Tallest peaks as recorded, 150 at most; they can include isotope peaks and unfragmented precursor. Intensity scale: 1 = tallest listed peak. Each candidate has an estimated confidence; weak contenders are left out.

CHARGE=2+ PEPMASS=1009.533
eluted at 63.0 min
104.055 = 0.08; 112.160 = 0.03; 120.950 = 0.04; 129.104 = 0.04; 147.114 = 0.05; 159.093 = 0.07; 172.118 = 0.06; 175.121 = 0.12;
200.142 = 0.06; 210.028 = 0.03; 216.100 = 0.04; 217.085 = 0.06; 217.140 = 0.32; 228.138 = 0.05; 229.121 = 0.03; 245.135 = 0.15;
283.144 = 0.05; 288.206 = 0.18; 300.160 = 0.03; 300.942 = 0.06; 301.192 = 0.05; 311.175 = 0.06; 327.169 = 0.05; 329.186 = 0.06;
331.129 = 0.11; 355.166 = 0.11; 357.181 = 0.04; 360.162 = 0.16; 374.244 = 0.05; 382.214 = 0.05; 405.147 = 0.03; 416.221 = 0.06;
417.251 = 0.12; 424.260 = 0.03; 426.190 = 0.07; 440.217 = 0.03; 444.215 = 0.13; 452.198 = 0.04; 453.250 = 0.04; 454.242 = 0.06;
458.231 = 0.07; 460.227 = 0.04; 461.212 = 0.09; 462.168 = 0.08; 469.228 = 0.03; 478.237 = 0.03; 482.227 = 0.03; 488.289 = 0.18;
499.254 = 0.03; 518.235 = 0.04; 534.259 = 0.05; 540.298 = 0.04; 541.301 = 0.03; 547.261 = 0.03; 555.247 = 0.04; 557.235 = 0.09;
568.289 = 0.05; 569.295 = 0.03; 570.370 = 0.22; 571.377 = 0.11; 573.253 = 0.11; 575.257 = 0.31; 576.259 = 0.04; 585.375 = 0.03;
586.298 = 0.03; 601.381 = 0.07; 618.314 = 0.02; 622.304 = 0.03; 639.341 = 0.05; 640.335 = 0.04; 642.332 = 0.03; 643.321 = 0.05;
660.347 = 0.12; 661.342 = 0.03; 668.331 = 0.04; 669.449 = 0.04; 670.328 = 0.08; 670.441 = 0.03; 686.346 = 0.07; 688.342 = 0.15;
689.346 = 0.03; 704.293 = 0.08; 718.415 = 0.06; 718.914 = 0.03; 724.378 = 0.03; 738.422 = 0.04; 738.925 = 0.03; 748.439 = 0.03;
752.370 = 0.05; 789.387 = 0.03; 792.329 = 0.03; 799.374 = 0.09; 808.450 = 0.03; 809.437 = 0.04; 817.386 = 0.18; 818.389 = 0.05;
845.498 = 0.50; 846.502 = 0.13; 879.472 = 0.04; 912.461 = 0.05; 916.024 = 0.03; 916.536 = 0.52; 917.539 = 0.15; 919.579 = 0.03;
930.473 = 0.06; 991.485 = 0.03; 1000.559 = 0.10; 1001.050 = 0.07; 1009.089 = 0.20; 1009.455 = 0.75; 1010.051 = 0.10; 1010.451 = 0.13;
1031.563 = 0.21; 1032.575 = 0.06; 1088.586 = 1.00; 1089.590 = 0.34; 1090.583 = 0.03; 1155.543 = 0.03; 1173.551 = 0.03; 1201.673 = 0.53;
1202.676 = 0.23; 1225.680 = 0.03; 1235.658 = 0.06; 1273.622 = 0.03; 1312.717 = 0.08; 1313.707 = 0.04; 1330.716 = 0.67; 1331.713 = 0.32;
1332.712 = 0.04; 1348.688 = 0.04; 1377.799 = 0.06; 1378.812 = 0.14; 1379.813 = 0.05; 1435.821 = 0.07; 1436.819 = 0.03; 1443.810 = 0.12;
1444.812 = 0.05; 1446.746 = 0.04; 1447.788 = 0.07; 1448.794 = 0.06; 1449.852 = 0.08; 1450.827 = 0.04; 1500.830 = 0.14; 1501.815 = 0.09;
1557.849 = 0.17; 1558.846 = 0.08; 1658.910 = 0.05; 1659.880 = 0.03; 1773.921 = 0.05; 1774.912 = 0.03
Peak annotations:
- 175.121: y1
- 288.206: y2
- 417.251: y3
- 488.289: y4
- 748.439: y6
- 845.498: y7
- 916.536: y8
- 1031.563: y9
- 1088.586: y10
- 1201.673: y11
- 1330.716: y12
- 1443.810: y13
- 1500.830: y14
- 1557.849: y15
- 1658.910: y16
- 1773.921: y17
- 245.135: b2
- 360.162: b3
- 461.212: b4
- 518.235: b5
- 575.257: b6
- 688.342: b7
- 817.386: b8
- 930.473: b9
- 1173.551: b12
- 1312.717: y12-H2O
- 670.328: b7-H2O
- 799.374: b8-H2O
- 912.461: b9-H2O
- 1155.543: b12-H2O
- 217.140: a2
- 547.261: a6
- 660.347: a7
- 789.387: a8
- 216.100: internal-TGG
- 217.085: internal-DT
- 228.138: internal-GGI
- 229.121: internal-ID
- 300.160: internal-GIE
- 329.186: internal-TGGI
- 331.129: internal-DTGG
- 357.181: internal-GGIE
- 104.055: imm. M
- 576.259: b6 isotope
- 689.346: b7 isotope
- 818.389: b8 isotope
- 846.502: y7 isotope
- 917.539: y8 isotope
- 1032.575: y9 isotope
- 1089.590: y10 isotope
- 1202.676: y11 isotope
- 1331.713: y12 isotope
- 1332.712: y12 2nd isotope
- 1444.812: y13 isotope
- 1558.846: y15 isotope
- 1774.912: y17 isotope
Possible peptides:
- MIDTGGIELGDAPFLAEIR	99%
Modifications: none
Molecular formula: C89H144N22O29S
Theoretical neutral mass: 2017.0190 Da
Share of listed intensity explained: 60%
Bond coverage: 16 of 18
Measured neutral mass: 2017.051 Da

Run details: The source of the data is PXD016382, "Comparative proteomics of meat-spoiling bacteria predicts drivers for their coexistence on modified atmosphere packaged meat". Proteins were proteolysed with trypsin. Tandem mass spectra were obtained on Q Exactive HF-X by means of HCD fragmentation.